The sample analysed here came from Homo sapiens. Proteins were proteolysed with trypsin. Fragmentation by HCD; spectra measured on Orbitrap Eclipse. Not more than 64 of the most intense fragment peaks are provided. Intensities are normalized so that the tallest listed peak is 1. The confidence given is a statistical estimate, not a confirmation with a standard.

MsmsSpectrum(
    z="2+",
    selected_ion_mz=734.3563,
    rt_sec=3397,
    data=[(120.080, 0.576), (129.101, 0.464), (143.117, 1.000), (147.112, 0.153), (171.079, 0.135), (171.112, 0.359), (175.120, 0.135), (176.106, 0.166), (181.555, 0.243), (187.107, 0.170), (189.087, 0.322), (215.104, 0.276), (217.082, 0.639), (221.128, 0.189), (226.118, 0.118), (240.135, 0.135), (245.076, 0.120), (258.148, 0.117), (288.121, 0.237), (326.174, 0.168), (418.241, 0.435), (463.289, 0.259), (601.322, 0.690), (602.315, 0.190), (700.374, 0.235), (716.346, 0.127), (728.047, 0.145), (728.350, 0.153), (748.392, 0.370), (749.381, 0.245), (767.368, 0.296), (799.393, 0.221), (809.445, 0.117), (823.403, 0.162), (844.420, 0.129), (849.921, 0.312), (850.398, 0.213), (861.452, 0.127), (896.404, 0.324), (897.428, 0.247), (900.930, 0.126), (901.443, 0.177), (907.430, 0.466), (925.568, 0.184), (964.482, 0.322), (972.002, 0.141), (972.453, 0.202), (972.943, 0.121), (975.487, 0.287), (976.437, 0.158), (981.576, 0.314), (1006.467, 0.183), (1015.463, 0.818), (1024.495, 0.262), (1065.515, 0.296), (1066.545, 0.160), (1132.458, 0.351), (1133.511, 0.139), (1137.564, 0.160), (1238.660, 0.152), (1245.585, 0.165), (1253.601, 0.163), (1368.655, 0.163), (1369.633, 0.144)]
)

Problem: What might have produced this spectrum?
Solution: VDSTTCLFPVEEK
P(correct): 99%
Not ruled out: none close

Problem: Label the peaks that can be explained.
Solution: imm F (120.080); y_1-H2O (129.101); y_1 (147.112); a_2 (187.107); b_2 (215.104); y_2-H2O (258.148); internal-PVE (326.174); y_5 (601.322); y_6 (748.392); y_8 (964.482); y_9 (1065.515); y_11 (1253.601); y_12 (1368.655)